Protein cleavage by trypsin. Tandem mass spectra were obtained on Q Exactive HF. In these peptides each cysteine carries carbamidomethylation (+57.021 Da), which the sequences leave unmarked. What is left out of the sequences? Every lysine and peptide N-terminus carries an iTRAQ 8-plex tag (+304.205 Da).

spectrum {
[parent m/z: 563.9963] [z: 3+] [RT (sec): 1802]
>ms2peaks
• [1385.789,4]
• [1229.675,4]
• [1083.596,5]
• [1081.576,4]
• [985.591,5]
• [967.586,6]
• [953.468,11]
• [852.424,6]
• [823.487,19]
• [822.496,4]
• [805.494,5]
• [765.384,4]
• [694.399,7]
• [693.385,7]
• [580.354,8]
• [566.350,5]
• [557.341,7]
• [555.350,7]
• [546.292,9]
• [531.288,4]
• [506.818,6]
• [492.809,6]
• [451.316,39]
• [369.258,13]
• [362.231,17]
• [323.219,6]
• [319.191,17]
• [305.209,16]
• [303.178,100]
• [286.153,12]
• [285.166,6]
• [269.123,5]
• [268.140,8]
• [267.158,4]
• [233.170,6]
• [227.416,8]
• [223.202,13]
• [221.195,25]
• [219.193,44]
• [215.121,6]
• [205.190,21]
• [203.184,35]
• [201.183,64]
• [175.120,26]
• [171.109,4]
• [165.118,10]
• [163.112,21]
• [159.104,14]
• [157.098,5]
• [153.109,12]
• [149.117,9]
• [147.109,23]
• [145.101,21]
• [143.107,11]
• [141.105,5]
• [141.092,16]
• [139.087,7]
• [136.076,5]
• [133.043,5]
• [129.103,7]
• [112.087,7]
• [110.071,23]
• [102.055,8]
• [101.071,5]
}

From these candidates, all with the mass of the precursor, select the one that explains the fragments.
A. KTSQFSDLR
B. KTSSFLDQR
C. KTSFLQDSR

(B)
Matched b and y ions per candidate: 5 for A, 10 for B and 5 for C.

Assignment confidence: very strong
Assignments:
immonium Q: 101.071
immonium R-NH3: 112.087
y1: 175.120
y2-H2O: 285.166
y2-NH3: 286.153
y2: 303.178
b1^2: 369.258
b4^2: 506.818
y4: 531.288
b5^2: 580.354
b7^2: 694.399
y6: 765.384
y7: 852.424
y8: 953.468